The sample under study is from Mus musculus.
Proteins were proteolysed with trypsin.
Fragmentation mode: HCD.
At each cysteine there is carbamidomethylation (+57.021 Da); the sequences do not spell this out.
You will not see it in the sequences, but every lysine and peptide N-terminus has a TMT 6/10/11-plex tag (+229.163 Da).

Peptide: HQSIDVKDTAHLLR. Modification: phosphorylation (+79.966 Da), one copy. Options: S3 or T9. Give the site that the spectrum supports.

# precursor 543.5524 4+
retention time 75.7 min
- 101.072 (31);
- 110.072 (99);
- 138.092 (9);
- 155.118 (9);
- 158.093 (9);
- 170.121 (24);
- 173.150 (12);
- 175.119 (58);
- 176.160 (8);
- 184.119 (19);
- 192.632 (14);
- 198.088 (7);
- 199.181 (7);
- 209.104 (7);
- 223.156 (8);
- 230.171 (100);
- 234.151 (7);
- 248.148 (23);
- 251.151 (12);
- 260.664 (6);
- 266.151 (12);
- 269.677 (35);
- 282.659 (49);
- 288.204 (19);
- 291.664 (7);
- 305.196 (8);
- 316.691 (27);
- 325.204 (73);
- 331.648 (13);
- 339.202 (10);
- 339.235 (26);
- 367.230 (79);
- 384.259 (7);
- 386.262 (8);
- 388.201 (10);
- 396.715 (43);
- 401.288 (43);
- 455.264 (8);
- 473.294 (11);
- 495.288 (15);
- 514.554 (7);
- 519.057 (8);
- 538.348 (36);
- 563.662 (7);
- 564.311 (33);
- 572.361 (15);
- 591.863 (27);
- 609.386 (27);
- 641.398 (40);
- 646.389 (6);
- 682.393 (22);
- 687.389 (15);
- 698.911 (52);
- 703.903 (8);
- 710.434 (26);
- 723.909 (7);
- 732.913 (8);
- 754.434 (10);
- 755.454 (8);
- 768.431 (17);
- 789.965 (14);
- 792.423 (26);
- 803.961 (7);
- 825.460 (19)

The evidence from y8^2 at 591.863, y9^2 at 641.398 and y10^2 at 698.911 fits S3 and not T9. The modification is located at S3, i.e. HQS(+79.97)IDVKDTAHLLR.

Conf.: very high, 99%
Fragment ions: 175.119: y1, 288.204: y2, 401.288: y3, 538.348: y4, 269.677: y4^2, 609.386: y5, 305.196: y5^2, 710.434: y6, 825.460: y7, 591.863: y8^2, 641.398: y9^2, 698.911: y10^2, 755.454: y11^2, 367.230: b1, 184.119: b1^2, 495.288: b2, 248.148: b2^2, 331.648: b3^2, 158.093: y1-NH3, 384.259: y3-NH3, 192.632: y3-NH3^2, 789.965: y12-H3PO4^2, 564.311: b3-H3PO4, 282.659: b3-H3PO4^2, 339.202: b4-H3PO4^2, 792.423: b5-H3PO4, 396.715: b5-H3PO4^2, 682.393: b8-H3PO4^2, 732.913: b9-H3PO4^2, 768.431: b10-H3PO4^2, 339.235: a1, 519.057: parent-H3PO4^4, 209.104: AH internal, 223.156: HL-CO internal, 251.151: HL internal, 473.294: KD internal, 572.361: DVK internal, 687.389: DVKD internal, 101.072: immonium Q, 110.072: immonium H, 230.171: cleaved tag